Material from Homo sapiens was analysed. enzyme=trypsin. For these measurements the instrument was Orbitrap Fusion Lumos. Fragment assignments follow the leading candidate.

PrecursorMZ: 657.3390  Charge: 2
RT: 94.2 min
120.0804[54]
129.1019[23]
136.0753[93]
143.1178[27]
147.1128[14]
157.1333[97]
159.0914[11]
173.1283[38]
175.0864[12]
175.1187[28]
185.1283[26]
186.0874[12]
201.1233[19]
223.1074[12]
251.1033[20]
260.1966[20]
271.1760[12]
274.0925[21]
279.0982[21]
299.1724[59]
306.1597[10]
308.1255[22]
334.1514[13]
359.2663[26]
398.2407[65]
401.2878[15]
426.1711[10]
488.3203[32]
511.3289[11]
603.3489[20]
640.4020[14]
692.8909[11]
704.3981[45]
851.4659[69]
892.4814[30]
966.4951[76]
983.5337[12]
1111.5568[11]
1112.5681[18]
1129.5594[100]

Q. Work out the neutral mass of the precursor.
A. Taking the proton mass 1.00728 off the m/z and then multiplying by 2 gives 1312.663 Da.

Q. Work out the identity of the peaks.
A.
175.1187: y1
488.3203: y4
603.3489: y5
704.3981: y6
851.4659: y7
966.4951: y8
1129.5594: y9
185.1283: b2
271.1760: y2-NH3
1111.5568: y9-H2O
157.1333: a2
173.1283: int. TV-CO
201.1233: int. TV
251.1033: int. YD-CO
279.0982: int. YD
426.1711: int. YDF
120.0804: imm. F
136.0753: imm. Y

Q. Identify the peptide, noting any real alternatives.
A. AIYDFTDTVIR
Confidence in the match: high, 99%